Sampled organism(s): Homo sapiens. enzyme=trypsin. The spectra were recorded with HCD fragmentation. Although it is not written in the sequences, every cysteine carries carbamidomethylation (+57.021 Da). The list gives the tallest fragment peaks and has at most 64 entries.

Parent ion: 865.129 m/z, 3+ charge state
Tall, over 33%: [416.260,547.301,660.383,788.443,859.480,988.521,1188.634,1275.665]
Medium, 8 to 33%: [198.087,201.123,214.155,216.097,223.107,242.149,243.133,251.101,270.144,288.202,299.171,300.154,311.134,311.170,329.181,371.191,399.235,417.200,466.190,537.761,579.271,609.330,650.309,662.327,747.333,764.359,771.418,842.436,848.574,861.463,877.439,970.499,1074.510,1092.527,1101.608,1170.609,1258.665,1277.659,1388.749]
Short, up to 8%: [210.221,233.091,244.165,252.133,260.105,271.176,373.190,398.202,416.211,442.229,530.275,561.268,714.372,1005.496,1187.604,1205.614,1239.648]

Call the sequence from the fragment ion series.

Precursor (3+) at m/z 865.129: neutral mass 2592.365 Da.

y series | from C-terminus | start H2O + H+ (19.018):
y2 288.202: +269.184 = a gap that could be L/I + R
y3 416.260: +128.058 = Q
y4 547.301: +131.041 = M
y5 660.383: +113.082 = L/I
y6 788.443: +128.060 = Q
y7 859.480: +71.037 = A
y8 988.521: +129.041 = E
y9 1101.608: +113.087 = L/I
y10 1188.634: +87.026 = S
y11 1275.665: +87.031 = S
y12 1388.749: +113.084 = L/I
From the last y ion to the whole peptide (MH+): 1204.62 = a gap, not read here

The b series is read from the N-terminus and starts from a proton (1.007):
b2 251.101: +250.094 = a gap that could be S + Y
b4 466.190: +215.089 = a gap that could be N + T, or Q + S
b5 579.271: +113.081 = L/I
b6 650.309: +71.038 = A
b7 764.359: +114.050 = N
b8 877.439: +113.080 = L/I
b9 1005.496: +128.057 = Q
b10 1092.527: +87.031 = S
b11 1205.614: +113.087 = L/I

What the steps support is [gap 250.094][gap 215.089]LANLQSLLSSLEAQLMQ[gap 269.184]; they leave the rest open. L = Leu or Ile.

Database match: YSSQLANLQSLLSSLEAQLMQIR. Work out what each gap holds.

250.094: YS, 250.095 by calculation
215.089: SQ, 215.091 by calculation
269.184: IR, 269.185 by calculation
Calculated mass 2592.358 Da; observed 2592.365 Da.

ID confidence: 99%
Ion assignments: {"198.087": "int SQ-18", "201.123": "int SL", "214.155": "int QL-28", "216.097": "int SQ", "223.107": "a2", "233.091": "b2-18", "242.149": "int QL", "243.133": "int LE", "251.101": "b2", "260.105": "int MQ", "271.176": "y2-17", "288.202": "y2", "299.171": "int LAN", "311.170": "int SQL-18", "329.181": "int SQL", "373.190": "int QLM", "399.235": "y3-17", "416.211": "int SSQL", "416.260": "y3", "417.200": "int SSLE", "442.229": "int LEAQ", "466.190": "b4", "530.275": "y4-17", "547.301": "y4", "561.268": "b5-18", "579.271": "b5", "650.309": "b6", "660.383": "y5", "747.333": "b7-17", "764.359": "b7", "771.418": "y6-17", "788.443": "y6", "859.480": "y7", "877.439": "b8", "970.499": "y8-18", "988.521": "y8", "1005.496": "b9", "1074.510": "b10-18", "1092.527": "b10", "1101.608": "y9", "1187.604": "b11-18", "1188.634": "y10", "1205.614": "b11", "1275.665": "y11", "1388.749": "y12"}